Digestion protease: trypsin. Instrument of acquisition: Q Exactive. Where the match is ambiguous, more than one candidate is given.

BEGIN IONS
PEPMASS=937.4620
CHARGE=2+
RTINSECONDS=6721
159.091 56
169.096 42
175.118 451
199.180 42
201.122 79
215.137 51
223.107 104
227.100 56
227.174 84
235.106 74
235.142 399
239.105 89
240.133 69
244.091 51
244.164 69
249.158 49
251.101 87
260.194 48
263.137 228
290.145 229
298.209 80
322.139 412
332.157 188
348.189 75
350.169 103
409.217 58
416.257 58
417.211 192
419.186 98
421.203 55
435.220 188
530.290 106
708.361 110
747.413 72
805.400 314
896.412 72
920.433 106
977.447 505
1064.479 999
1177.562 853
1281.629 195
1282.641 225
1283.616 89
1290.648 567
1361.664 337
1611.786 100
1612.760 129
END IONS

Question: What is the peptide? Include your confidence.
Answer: YVSYALLSGDSSVLEDR
Assignment confidence: firm, 99%
Could also be: none

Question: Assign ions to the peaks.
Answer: y10 1064.479; y11 1177.562; y12 1290.648; y9 977.447; y1 175.118; internal SYA 322.139; a2 235.142; y7 805.400; y2 290.145; b2 263.137; b3-H2O 332.157; internal SYAL 435.220; y8 920.433; internal SY-CO 223.107; b3 350.169; y15 1611.786; y3 419.186; internal SY 251.101; internal LL 227.174; internal ALL 298.209; internal LS 201.122; internal YAL 348.189; internal YA 235.106; internal VSYA 421.203; internal LL-CO 199.180

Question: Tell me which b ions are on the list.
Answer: b2 and b3.

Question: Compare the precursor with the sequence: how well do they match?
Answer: Theory gives m/z 937.4625; the error is then -0.6 ppm.